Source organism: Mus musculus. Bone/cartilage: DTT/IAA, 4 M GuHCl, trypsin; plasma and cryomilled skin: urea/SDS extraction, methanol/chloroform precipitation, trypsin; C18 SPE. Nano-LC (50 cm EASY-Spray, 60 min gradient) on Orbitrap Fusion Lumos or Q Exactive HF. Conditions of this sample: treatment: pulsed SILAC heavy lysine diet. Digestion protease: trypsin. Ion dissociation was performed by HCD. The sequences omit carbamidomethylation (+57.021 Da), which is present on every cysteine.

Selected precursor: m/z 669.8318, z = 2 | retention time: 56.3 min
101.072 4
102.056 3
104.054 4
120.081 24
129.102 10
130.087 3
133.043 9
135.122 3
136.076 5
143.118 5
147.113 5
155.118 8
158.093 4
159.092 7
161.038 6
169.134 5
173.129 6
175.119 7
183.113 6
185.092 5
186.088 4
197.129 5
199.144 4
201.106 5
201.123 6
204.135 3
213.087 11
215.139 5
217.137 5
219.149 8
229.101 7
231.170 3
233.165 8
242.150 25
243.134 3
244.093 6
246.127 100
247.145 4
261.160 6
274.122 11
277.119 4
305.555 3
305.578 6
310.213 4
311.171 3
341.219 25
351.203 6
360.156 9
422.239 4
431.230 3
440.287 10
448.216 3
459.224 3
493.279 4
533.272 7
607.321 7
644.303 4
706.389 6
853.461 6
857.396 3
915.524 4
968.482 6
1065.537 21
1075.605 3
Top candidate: CIPDFVNAAFGK [firm]
Modifications: only the fixed ones; Calculated mass: 1337.6438 Da; Error: +3.9 ppm; Intensity explained: 56%; Protein's organism: Mus musculus; Neutral mass: 1337.649 Da
Ions assigned:
* 147.113 = y1
* 204.135 = y2
* 351.203 = y3
* 422.239 = y4
* 493.279 = y5
* 607.321 = y6
* 706.389 = y7
* 853.461 = y8
* 968.482 = y9
* 1065.537 = y10
* 533.272 = y10^2
* 274.122 = b2
* 129.102 = y1-H2O
* 130.087 = y1-NH3
* 133.043 = a1
* 246.127 = a2
* 158.093 = int(NA-CO)
* 185.092 = int(PD-CO)
* 186.088 = int(NA)
* 213.087 = int(PD)
* 219.149 = int(FV-CO)
* 247.145 = int(FV)
* 360.156 = int(PDF)
* 459.224 = int(PDFV)
* 644.303 = int(PDFVNA)
* 120.081 = F immonium